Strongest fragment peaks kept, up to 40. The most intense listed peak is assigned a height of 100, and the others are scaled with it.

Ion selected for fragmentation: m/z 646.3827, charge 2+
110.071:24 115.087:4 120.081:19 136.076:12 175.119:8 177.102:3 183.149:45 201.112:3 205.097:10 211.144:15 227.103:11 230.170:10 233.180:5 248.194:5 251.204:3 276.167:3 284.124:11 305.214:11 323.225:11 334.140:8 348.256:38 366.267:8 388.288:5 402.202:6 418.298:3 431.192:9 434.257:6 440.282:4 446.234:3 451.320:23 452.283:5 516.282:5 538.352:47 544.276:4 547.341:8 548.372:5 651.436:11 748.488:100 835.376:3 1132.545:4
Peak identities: y1 451.320 | y2 538.352 | y3 651.436 | y4 748.488 | b2 205.097 | b3 334.140 | b4 431.192 | b5 544.276 | a2 177.102 | a5 516.282 | int. PI-CO 183.149 | int. PI 211.144 | int. EP 227.103 | int. GEP 284.124 | Imm-F 120.081 | cleaved tag 305.214
Peptide candidates:
#1 FGEPIPISK[TMTpro] (almost certain, 99%)
Chemical formula: C55[13C]7H99N11[15N]2O16
Theoretical neutral mass: 1290.7508 Da
Error: +0.0 ppm
Bonds covered: 7 of 8
Organism: Rattus norvegicus
Neutral mass: 1290.751 Da
Residues whose order the peaks leave open: F1-G2

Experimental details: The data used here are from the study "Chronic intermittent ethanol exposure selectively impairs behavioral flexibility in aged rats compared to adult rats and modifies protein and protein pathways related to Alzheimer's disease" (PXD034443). Sample organism: Rattus norvegicus. Proteins were digested with trypsin. The instrument used was Q Exactive HF.